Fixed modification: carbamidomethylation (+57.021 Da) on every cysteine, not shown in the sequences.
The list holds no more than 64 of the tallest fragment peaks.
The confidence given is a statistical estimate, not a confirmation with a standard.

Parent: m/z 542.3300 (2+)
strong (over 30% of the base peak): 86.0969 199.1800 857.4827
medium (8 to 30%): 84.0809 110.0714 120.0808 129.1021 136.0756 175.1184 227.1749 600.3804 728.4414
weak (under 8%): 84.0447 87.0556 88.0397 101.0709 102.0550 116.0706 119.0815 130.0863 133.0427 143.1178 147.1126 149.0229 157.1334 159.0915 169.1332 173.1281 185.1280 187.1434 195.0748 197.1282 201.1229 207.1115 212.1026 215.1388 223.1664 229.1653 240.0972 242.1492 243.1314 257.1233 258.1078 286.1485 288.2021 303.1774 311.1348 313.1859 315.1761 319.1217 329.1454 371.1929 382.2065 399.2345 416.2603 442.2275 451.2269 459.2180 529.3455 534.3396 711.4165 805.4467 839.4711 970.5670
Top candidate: IIEQALLQR
How sure: 99%
Could also be: none found
Explained intensity: 68% | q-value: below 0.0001 | Protein's organism: Schistosoma mansoni | Measured neutral mass: 1082.645 Da | Order taken from the database: none
Assignments: 86.0969 [immonium L/I], 857.4827 [y7], 199.1800 [a2], 175.1184 [y1], 728.4414 [y6], 600.3804 [y5], 227.1749 [b2], 416.2603 [y3], 84.0447 [immonium E-H2O], 529.3455 [y4], 970.5670 [y8], 311.1348 [internal EQA-H2O], 303.1774 [y2], 101.0709 [immonium Q], 839.4711 [y7-H2O], 102.0550 [immonium E], 240.0972 [internal EQ-H2O], 215.1388 [internal IE-CO], 329.1454 [internal EQA], 286.1485 [y2-NH3], 711.4165 [y6-NH3], 242.1492 [internal LQ], 243.1314 [internal IE], 399.2345 [y3-NH3], 157.1334 [internal AL-CO], 185.1280 [internal AL], 258.1078 [internal EQ], 442.2275 [internal IEQA], 313.1859 [internal QAL], 371.1929 [internal IEQ]

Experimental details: Taxonomy: Schistosoma mansoni. Experimental condition: material: male posterior third (back end); time: adult, 45 days after mouse infection; sex: male. Enzymatic digestion was performed using trypsin.